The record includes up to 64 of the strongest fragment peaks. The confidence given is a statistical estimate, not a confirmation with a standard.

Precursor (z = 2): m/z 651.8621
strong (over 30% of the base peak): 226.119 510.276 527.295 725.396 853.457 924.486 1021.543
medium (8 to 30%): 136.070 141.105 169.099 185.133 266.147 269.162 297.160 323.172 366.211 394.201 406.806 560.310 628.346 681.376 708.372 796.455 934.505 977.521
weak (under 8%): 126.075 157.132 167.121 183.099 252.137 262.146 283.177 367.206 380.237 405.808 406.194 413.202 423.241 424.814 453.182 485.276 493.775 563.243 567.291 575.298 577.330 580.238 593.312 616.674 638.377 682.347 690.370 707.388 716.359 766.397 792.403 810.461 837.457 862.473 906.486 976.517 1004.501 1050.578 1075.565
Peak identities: 527.295 = y_5, 628.346 = y_6, 725.396 = y_7, 853.457 = y_9, 924.486 = y_10, 1021.543 = y_11, 510.276 = y_5-NH3, 707.388 = y_7-H2O, 708.372 = y_7-NH3, 906.486 = y_10-H2O, 167.121 = b_2-H2O, 157.132 = a_2, 169.099 = internal-AP, 226.119 = internal-PAG, 323.172 = internal-PPAG
Suggested sequence: IAPPAGAPTPPARS [99%]
Molecular formula: C58H95N17O17
Precursor error: +0.4 ppm
Matched intensity: 55%
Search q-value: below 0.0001
Species: Corynebacterium glutamicum
Measured neutral mass: 1301.710 Da
Order not fixed by the main ion series: I1-P3, G6-A7, P10-S14

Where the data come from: Sample species: Corynebacterium glutamicum ATCC 13032. Sample details: strain: ATCC 13032; genotype: wild type; material: cells; medium: glucose minimal medium; time: late exponential phase; treatment: regular iron; dose: 36 µM iron. Cleavage enzyme: trypsin. MS used: TripleTOF 6600.